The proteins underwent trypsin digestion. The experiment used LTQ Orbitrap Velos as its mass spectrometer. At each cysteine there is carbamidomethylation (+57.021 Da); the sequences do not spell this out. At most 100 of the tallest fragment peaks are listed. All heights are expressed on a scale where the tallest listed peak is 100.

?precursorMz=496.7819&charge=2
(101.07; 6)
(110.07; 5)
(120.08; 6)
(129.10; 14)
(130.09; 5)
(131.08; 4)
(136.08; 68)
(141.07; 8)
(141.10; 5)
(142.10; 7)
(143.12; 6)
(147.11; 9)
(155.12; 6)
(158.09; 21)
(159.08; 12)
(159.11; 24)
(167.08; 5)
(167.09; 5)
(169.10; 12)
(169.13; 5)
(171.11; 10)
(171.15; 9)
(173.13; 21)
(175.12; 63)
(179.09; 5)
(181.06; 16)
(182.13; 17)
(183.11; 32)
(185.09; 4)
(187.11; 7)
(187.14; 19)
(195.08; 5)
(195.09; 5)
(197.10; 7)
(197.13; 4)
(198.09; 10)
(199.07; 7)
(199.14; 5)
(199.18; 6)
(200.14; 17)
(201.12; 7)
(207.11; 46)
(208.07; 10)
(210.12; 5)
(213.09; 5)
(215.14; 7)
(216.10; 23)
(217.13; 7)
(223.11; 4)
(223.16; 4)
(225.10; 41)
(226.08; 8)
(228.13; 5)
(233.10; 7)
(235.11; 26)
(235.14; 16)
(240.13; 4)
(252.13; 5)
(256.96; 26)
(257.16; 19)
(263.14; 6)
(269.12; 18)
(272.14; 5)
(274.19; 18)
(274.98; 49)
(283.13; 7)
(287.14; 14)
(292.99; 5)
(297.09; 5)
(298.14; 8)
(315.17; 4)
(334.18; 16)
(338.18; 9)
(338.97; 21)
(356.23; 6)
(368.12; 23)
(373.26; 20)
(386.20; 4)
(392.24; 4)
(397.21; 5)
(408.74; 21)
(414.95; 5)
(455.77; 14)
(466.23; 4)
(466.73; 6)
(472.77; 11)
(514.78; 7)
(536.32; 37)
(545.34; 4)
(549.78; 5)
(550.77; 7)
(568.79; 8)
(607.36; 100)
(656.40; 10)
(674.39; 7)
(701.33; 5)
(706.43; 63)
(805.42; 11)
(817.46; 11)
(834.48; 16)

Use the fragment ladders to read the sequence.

The precursor sits at m/z 496.7819 with charge 2+, so the neutral mass is 991.549 Da.

From a start of water plus a proton (19.018), the y ions read from the C-terminal end:
y1 175.12: +156.10 = R
y2 274.19: +99.07 = V
y3 373.26: +99.07 = V
y4 536.32: +163.06 = Y
y5 607.36: +71.04 = A
y6 706.43: +99.07 = V
y7 834.48: +128.05 = Q
The gap from the last y ion to the whole peptide (MH+) is 158.08, which corresponds to a mass that would fit A + S, or G + T

b series, reading in from the N-terminus, initial value a proton (1.007):
b2 159.08: +158.07 = a mass that would fit A + S, or G + T
b3 287.14: +128.06 = Q
b4 386.20: +99.06 = V

These steps get as far as <158.07>QVAYVVR, leaving the gaps open.

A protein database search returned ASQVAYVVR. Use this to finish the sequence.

Gap 158.07 -> AS (158.069)
The whole peptide comes to 991.545 Da, against 991.549 measured.

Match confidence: confident, 99%
Identified fragments: 607.36 y5, 136.08 Y immonium, 706.43 y6, 175.12 y1, 536.32 y4, 158.09 y1-NH3, 373.26 y3, 257.16 y2-NH3, 269.12 b3-H2O, 274.19 y2, 834.48 y7, 334.18 internal-VAY, 287.14 b3, 159.08 b2, 817.46 y7-NH3, 141.07 b2-H2O, 101.07 Q immonium, 356.23 y3-NH3, 386.20 b4, 131.08 a2, 315.17 internal-SQV